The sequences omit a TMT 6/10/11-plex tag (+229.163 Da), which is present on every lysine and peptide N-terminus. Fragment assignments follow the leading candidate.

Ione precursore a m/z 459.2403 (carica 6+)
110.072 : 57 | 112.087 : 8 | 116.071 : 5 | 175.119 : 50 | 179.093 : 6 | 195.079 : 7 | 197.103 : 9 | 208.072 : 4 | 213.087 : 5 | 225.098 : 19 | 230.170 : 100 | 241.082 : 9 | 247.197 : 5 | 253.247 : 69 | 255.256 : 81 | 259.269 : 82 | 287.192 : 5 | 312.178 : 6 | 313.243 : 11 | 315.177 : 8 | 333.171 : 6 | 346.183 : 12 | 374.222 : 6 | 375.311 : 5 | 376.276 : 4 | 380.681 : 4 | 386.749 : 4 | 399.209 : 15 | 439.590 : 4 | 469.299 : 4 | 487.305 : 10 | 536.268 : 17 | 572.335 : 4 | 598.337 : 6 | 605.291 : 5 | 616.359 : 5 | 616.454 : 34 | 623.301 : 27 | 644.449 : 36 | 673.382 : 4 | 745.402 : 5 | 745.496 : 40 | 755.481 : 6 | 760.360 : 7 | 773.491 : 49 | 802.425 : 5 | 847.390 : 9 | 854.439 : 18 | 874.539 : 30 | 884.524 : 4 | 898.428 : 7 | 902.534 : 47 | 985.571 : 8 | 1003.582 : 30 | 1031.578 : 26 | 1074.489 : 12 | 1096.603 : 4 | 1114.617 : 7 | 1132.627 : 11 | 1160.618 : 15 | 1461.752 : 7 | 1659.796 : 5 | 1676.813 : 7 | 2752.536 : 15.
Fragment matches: 175.119 (y1) | 312.178 (y2) | 399.209 (y3) | 536.268 (y4) | 623.301 (y5) | 760.360 (y6) | 380.681 (y6++) | 847.390 (y7) | 1461.752 (y10) | 287.192 (b1) | 644.449 (b2) | 773.491 (b3) | 902.534 (b4) | 1031.578 (b5) | 1160.618 (b6) | 605.291 (y5-H2O) | 755.481 (b3-H2O) | 884.524 (b4-H2O) | 616.454 (a2) | 745.496 (a3) | 874.539 (a4) | 1003.582 (a5) | 1132.627 (a6) | 197.103 (int. SH-CO) | 225.098 (int. SH) | 469.299 (int. KE-H2O) | 487.305 (int. KE) | 110.072 (immonium H) | 112.087 (immonium R-NH3) | 230.170 (whole tag)
Best match: GKEEEEEKEQSHSHSHR, 99%
Elemental formula: C106[13C]12H187N32[15N]3O40 | Precursor error: -0.2 ppm | Explained intensity: 61% | Cleavages seen: 14 of 16 | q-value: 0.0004 | Observed mass: 2749.398 Da | Order not shown by the fragments: K8-Q10

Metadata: Taxonomy: Lathyrus oleraceus subsp. oleraceus. The protease here was trypsin. Recorded on Q Exactive.